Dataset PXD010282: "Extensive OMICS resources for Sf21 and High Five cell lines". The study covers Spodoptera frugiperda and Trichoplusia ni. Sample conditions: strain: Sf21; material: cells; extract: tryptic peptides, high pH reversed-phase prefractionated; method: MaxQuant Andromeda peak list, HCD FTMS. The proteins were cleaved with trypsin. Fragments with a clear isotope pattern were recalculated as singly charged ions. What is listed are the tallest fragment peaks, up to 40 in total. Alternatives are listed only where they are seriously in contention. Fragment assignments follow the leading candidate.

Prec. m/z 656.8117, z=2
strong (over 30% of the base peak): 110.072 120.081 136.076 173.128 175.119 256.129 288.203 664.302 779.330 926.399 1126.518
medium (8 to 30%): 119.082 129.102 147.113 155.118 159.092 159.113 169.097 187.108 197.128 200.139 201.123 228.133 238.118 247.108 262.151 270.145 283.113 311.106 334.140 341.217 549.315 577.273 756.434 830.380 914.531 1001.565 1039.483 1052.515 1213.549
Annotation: {"175.119": "y1 +R", "262.151": "y2 +S", "577.273": "y4 +WE", "664.302": "y5 +S", "779.330": "y6 +D", "926.399": "y7 +F", "1039.483": "y8 +I", "1126.518": "y9 +S", "1213.549": "y10 +S", "187.108": "b2 +VS", "169.097": "b2-H2O", "256.129": "b3-H2O", "159.113": "a2", "173.128": "internal SI-CO", "201.123": "internal SI", "120.081": "imm. F", "159.092": "imm. W"}
What it could be:
1. VSSIFDSWESR: confident, 99%
Theoretical neutral mass: 1311.6095 Da
Error: -0.5 ppm
Bonds covered: 9 of 10
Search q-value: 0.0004
Measured neutral mass: 1311.609 Da
Order not shown by the fragments: W8-E9